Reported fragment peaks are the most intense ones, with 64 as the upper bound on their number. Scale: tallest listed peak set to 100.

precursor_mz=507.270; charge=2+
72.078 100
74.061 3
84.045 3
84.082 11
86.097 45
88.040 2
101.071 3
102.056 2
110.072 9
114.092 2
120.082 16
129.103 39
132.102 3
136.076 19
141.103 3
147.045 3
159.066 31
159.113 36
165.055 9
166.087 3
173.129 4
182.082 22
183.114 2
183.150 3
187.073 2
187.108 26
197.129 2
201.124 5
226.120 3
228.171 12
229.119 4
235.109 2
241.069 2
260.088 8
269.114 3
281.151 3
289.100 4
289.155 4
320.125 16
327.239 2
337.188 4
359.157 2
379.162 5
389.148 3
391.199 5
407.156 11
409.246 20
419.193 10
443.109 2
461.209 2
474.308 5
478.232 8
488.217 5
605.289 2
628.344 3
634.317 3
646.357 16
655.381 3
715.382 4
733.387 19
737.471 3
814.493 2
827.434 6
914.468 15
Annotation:
182.08 y1 +Y
281.15 y2 +V
409.25 y3 +K
655.38 y5 +FV
827.43 y7 +GD
914.47 y8 +S
187.11 b2 +VS
359.16 b4 +GD
605.29 b6 +FV
733.39 b7 +K
226.12 b3-H2O
488.22 b5-H2O
715.38 b7-H2O
159.11 a2
228.17 int. VK
260.09 int. SGD
320.13 int. GDF
327.24 int. VKV
407.16 int. SGDF
419.19 int. GDFV
474.31 int. FVKV
84.08 imm. K-NH3
88.04 imm. D
120.08 imm. F
136.08 imm. Y
Candidates, best first:
- VSGDFVKVY | very high
Molecular formula: C48H72N10O14 | Share of listed intensity explained: 45% | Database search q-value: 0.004 | Residues the ladder does not order: G3-D4, F5-V6

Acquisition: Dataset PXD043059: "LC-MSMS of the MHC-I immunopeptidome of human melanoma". The material is from Homo sapiens. Conditions of this sample: extract: MHC class I immunoprecipitated peptides. Protease digestion: not performed. These spectra were measured on orbitrap.